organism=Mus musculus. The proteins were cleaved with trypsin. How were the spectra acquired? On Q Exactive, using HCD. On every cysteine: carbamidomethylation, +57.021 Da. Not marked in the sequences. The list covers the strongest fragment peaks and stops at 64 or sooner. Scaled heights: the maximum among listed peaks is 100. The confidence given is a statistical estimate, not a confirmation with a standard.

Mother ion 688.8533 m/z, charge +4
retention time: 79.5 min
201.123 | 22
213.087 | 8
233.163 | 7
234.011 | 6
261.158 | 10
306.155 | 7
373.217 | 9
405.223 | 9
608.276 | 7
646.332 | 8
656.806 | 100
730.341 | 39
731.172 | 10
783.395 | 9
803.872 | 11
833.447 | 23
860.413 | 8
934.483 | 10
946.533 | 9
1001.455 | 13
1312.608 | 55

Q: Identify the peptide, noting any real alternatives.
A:
* TVPAHVETVVLFFPDVW[Dioxidation]HCLPTR - probable, 90%

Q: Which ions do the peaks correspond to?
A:
m/z 656.806: y10^2+
m/z 1312.608: y10
m/z 730.341: y11^2+
m/z 201.123: b2
m/z 1001.455: y7
m/z 803.872: y12^2+
m/z 934.483: b9
m/z 261.158: internal-LF
m/z 783.395: y6
m/z 405.223: internal-VPAH
m/z 373.217: y3
m/z 860.413: y13^2+
m/z 213.087: internal-PD
m/z 646.332: y5
m/z 306.155: internal-PAH
m/z 608.276: y9^2+
m/z 233.163: internal-LF-CO